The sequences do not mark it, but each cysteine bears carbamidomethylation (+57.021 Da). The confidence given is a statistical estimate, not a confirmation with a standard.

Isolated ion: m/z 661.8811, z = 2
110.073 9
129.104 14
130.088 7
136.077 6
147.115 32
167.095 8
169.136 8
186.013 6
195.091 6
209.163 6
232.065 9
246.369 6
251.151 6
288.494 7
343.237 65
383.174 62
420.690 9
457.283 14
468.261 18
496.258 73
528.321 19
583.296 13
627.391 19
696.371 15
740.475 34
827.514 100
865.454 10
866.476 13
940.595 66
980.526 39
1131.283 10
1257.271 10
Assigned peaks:
  827.514 y8
  496.258 b5
  940.595 y9
  343.237 y3
  383.174 b4
  980.526 b10
  740.475 y7
  147.115 y1
  528.321 y5
  627.391 y6
  468.261 a5
  696.371 b7
  457.283 y4
  129.104 y1-H2O
  583.296 b6
  866.476 b9
  110.073 immonium H
  167.095 internal GH-CO
  130.088 y1-NH3
  251.151 internal HL
  195.091 internal GH
Interpretation: STGHLSLVANPVK
Confidence: secure
Mods: none
Formula: C58H99N17O18
Monoisotopic mass: 1321.7354 Da
Precursor error: +9.3 ppm
Protein: Inositol hexakisphosphate kinase 3 (IP6K3, Q96PC2)
Measured neutral mass: 1321.748 Da
Order not fixed by the main ion series: S1-H4, P11-V12

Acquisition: Sample source (organism): Homo sapiens. Method used for fragmentation: HCD.